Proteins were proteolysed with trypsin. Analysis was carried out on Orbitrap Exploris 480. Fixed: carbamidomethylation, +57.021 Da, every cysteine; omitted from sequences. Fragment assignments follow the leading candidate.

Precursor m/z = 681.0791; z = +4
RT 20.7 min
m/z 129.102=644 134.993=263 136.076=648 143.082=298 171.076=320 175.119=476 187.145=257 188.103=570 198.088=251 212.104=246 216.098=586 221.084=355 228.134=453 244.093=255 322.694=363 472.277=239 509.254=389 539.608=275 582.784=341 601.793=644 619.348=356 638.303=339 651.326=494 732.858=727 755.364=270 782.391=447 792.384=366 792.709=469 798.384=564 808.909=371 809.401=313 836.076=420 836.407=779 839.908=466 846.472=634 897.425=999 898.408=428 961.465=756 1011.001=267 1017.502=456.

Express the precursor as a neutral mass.
Computed: 2720.287 Da. Method: (m/z − 1.00728) × 4.

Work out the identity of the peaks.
[(175.119, "y1+ +R"), (322.694, "y5++"), (601.793, "y10++"), (651.326, "y11++ +V"), (732.858, "y12++ +Y"), (782.391, "y13++ +V"), (839.908, "y14++ +D"), (897.425, "y15++ +D"), (961.465, "y16++ +K"), (1011.001, "y17++ +V"), (755.364, "y19+++ +NE"), (798.384, "y20+++ +E"), (836.076, "y21+++ +I"), (216.098, "b2+ +NT"), (198.088, "b2-H2O+"), (188.103, "a2+"), (244.093, "internal EN"), (136.076, "imm Y"), (836.407, "y21+++ isotope")]

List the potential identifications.
NTIENEVKDDVYVNEEADEAIRR
P(correct): 99%

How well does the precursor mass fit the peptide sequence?
Theory gives m/z 681.0795; the error is then -0.6 ppm.